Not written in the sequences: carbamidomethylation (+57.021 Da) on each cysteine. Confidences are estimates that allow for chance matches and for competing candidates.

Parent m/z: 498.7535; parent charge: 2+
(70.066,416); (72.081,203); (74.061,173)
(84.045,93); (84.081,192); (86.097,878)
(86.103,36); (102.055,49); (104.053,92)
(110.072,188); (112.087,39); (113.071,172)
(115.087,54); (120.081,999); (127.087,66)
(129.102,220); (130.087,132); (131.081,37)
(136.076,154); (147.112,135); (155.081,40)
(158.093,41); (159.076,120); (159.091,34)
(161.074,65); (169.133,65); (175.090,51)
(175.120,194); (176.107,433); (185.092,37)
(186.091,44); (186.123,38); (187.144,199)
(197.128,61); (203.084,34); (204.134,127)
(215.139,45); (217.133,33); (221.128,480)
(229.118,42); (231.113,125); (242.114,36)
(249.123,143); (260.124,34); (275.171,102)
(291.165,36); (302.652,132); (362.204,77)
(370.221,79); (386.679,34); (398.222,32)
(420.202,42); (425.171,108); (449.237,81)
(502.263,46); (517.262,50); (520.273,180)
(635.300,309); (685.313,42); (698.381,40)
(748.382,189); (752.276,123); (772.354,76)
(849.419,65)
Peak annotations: y1 +K (147.112) | y2 +G (204.134) | y3 +A (275.171) | y5 +SS (449.237) | y6 +A (520.273) | y8 +ID (748.382) | y9 +T (849.419) | b2 +FT (249.123) | b3 +I (362.204) | b6 +DAS (635.300) | y1-H2O (129.102) | y1-NH3 (130.087) | y2-H2O (186.123) | y6-H2O (502.263) | b2-H2O (231.113) | a2 (221.128) | int(TI-CO) (187.144) | int(TI-H2O) (197.128) | int(TI) (215.139) | int(ID) (229.118) | imm(T) (74.061) | imm(K-NH3) (84.081) | imm(L/I) (86.097) | imm(F) (120.081)
Match: FTIDASSAGK [high]
Mods: none
Theoretical neutral mass: 995.4924 Da
Mass error: +0.1 ppm
Matched intensity: 58%
Cleavages seen: 9 of 9
From protein: Filamin (EmuJ_000716400, A0A068YBP2)
Position in protein: 377-386
Neutral mass: 995.492 Da
Probably co-isolated: TGTITTFSGAHNMR [z=3] - b2 (159.076) | y1 (175.120) | b3 (260.124) | y3 (420.202) | y6 (685.313) | y7 (772.354)

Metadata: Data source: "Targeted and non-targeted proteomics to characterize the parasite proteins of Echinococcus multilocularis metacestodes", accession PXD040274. The sample was obtained from Echinococcus multilocularis. Experimental condition: material: metacestode vesicle tissue; method: nanoLC C18, Q Exactive, data-dependent label-free. Protein cleavage by trypsin. Fragmentation technique: HCD.